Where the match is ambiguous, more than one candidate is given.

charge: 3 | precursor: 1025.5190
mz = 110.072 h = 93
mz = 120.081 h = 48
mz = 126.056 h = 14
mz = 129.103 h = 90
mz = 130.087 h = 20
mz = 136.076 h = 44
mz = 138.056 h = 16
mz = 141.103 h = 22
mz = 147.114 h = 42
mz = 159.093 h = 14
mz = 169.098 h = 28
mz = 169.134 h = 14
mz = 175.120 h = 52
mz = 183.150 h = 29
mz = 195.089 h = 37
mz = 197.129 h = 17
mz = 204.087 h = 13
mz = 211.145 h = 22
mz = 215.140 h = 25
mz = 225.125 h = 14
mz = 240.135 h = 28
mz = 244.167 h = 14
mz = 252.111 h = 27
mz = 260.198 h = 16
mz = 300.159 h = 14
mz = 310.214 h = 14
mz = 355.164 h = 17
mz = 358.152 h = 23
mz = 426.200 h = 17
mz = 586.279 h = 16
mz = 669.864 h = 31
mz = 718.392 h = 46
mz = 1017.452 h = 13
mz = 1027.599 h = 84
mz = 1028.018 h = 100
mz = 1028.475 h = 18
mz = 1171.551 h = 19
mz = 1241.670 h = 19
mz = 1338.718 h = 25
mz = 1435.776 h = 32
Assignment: APAADIEDEIKDEKNPPPLDEDDIALLK
ID confidence: 0.90
Not ruled out: none
Elemental formula: C134H216N32O50 | Cleavages seen: 8 of 27 | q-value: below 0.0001 | Residues whose order the peaks leave open: A1-P2, A4-D5, I6-N15, P18-L26
Assignments: y1-H2O 129.103 | y13++ 718.392 | y1 147.114 | y13 1435.776 | y12++ 669.864 | b2 169.098 | b3 240.135 | y12 1338.718 | a2 141.103 | y1-NH3 130.087 | y11 1241.670 | b5 426.200 | internal PAAD 355.164 | y2 260.198 | internal ADI 300.159

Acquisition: Enzyme used for proteolysis: trypsin. Fragmentation type: HCD.